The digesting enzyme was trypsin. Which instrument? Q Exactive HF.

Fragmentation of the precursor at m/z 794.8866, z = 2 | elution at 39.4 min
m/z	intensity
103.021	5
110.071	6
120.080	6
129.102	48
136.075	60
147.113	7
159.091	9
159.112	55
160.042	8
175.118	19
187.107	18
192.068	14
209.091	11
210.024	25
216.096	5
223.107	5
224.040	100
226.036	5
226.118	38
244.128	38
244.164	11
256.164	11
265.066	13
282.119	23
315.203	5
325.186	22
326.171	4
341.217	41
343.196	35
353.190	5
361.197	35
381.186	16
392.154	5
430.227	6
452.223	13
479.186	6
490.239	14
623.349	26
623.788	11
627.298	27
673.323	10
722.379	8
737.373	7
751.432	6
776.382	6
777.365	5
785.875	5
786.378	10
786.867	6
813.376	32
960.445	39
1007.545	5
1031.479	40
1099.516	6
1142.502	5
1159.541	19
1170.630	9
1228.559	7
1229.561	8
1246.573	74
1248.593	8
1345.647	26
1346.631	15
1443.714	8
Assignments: 175.12 is y1 +R; 361.20 is y2 +W; 490.24 is y3 +E; 627.30 is y4 +H; 813.38 is y5 +W; 960.45 is y6 +F; 1031.48 is y7 +A; 1159.54 is y8 +Q; 1246.57 is y9 +S; 623.79 is y9 2+; 1345.65 is y10 +V; 673.32 is y10 2+; 737.37 is y11 2+ +K; 244.13 is b2 +DK; 343.20 is b3 +V; 430.23 is b4 +S; 1228.56 is b10; 1142.50 is y8-NH3; 226.12 is b2-H2O; 325.19 is b3-H2O; 326.17 is b3-NH3; 315.20 is a3; 785.88 is parent-H2O 2+; 786.38 is parent-NH3 2+; 159.11 is int(VS-CO); 187.11 is int(VS); 216.10 is int(SQ); 110.07 is imm(H); 120.08 is imm(F); 159.09 is imm(W); 1229.56 is b10 13C
Rank 1: DKVSQAFWHEWR (confident)
Theoretical neutral mass: 1587.7583 Da | Mass error: +0.2 ppm | Share of listed intensity explained: 54%